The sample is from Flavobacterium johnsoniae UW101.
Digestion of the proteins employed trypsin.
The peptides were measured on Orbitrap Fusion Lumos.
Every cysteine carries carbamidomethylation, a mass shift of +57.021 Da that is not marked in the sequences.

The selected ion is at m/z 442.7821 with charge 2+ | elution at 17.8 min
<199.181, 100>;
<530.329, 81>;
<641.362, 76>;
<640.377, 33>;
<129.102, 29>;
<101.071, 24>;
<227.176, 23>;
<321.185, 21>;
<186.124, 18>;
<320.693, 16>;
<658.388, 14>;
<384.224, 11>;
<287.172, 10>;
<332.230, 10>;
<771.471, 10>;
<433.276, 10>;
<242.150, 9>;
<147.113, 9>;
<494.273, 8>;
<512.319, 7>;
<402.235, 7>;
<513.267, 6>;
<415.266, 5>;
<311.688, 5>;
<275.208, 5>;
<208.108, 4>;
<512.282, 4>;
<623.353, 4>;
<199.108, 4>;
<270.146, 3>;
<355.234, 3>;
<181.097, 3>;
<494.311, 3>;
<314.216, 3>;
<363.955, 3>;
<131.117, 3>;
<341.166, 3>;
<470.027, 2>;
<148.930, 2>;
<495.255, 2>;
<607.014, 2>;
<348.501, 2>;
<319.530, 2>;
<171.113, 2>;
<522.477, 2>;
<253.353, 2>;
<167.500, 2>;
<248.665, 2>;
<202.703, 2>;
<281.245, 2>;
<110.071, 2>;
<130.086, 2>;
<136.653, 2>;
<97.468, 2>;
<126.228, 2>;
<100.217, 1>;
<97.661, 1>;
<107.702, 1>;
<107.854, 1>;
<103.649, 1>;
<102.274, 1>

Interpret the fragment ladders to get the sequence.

The neutral mass of the precursor (m/z 442.7821, 2+) is 883.550 Da.

Stepping through the y ions from the C-terminus, beginning from water plus a proton (19.018):
y1 147.113: +128.095 = K
y2 275.208: +128.095 = K
y3 332.230: +57.022 = G
y4 433.276: +101.046 = T
y5 530.329: +97.053 = P
y6 658.388: +128.059 = Q
y7 771.471: +113.083 = L/I
From the final y ion to the full peptide (MH+): 113.09 = L/I

The b-ion series, read from the N-terminus, with a start of 1.007 (one proton):
b2 227.176: +226.169 = perhaps L/I + L/I
b3 355.234: +128.058 = Q

Sequence matched: LIQPTGKK (theoretical mass 883.549 Da). Telling L from I takes more than these masses.

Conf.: 99%
Peak labels:
101.071  Imm-Q
129.102  y1-H2O
130.086  y1-NH3
147.113  y1
171.113  internal PT-CO
181.097  internal PT-H2O
186.124  internal GK
199.108  internal PT
199.181  a2
227.176  b2
242.150  internal IQ
275.208  y2
287.172  internal TGK
314.216  y3-H2O
320.693  y6-H2O^2
321.185  y6-NH3^2
332.230  y3
355.234  b3
384.224  internal PTGK
415.266  y4-H2O
433.276  y4
512.319  y5-H2O
530.329  y5
640.377  y6-H2O
641.362  y6-NH3
658.388  y6
771.471  y7